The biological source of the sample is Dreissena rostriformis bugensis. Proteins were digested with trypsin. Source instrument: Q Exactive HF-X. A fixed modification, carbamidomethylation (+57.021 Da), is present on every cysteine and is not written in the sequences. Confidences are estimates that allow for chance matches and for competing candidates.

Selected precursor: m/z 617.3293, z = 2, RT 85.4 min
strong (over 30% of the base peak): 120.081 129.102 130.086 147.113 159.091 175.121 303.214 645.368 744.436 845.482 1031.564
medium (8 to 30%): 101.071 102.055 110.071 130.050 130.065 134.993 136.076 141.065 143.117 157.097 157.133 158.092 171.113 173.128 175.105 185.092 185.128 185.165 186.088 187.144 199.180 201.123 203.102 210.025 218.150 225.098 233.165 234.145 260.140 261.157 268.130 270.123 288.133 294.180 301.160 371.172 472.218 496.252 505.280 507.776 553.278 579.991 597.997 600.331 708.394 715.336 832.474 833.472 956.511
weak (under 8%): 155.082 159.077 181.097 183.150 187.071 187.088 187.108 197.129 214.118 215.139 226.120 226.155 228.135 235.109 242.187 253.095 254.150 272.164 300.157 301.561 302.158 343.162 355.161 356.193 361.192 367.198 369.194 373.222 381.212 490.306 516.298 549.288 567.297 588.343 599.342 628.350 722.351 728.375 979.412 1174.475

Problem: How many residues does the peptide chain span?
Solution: 11 residues.

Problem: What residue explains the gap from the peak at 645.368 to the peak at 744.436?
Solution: Observed difference: 99.068. Matching residue: valine (V). Residue mass: 99.068.

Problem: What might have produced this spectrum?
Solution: TTWTVGAVDKR (prob. 0.99)

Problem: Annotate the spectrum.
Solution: 175.121: y1, 303.214: y2, 588.343: y5, 645.368: y6, 744.436: y7, 845.482: y8, 1031.564: y9, 203.102: b2, 158.092: y1-NH3, 507.776: y9-NH3++, 185.092: b2-H2O, 371.172: b3-H2O, 472.218: b4-H2O, 175.105: a2, 228.135: internal-VGA, 343.162: internal-GAVD, 159.091: immonium W